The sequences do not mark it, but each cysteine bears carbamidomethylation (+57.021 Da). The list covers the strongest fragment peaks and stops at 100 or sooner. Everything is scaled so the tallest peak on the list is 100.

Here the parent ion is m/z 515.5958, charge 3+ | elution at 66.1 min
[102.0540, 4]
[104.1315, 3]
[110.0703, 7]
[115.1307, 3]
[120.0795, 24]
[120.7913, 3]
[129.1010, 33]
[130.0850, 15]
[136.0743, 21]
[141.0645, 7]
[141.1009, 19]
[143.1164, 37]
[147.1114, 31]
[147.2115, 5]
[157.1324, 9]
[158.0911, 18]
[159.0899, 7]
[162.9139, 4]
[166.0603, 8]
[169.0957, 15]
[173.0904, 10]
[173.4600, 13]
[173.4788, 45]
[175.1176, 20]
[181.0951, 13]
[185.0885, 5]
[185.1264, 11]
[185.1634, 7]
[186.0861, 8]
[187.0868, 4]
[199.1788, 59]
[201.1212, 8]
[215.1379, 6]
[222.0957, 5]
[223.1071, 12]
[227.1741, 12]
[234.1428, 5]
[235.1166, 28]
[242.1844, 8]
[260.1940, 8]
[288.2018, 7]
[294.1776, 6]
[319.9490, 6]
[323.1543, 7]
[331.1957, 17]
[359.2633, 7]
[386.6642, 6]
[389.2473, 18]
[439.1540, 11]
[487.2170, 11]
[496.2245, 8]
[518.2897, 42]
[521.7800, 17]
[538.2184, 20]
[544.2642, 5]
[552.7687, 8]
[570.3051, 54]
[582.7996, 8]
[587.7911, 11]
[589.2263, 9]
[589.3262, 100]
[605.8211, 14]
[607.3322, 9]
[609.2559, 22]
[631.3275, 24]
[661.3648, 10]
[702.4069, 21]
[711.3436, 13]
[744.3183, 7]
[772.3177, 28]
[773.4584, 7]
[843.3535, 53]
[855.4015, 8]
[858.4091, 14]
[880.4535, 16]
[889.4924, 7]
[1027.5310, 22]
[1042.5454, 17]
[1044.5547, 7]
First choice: ADDHVAYAIAETLR
Confidence: 0.99
PTMs: none
Molecular formula: C67H105N19O23
Calculated monoisotopic mass: 1543.7631 Da
Organism: Labeo rohita
Measured neutral mass: 1543.766 Da
Stretches of unproven order: A1-H4
Fragment ions:
102.0540 imm. E
110.0703 imm. H
136.0743 imm. Y
158.0911 y1-17
175.1176 y1
288.2018 y2
386.6642 b7(2+)
389.2473 y3
439.1540 b4
518.2897 y4
538.2184 b5
589.3262 y5
609.2559 b6
702.4069 y6
772.3177 b7
773.4584 y7
843.3535 b8

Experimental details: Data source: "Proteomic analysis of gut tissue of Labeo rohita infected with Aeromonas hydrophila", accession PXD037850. Organism: Labeo rohita. SDS lysis, FASP trypsin digestion, C18 tip cleanup; 1 ug peptides on Easy-nLC 1200 with Orbitrap Fusion, 120 min gradient, DDA, label-free quantification. Experimental condition: material: intestine tissue; treatment: vehicle (PBS injection); time: 48 hours post infection. Protease used: trypsin. Spectra were acquired by HCD fragmentation; the instrument was Orbitrap Fusion.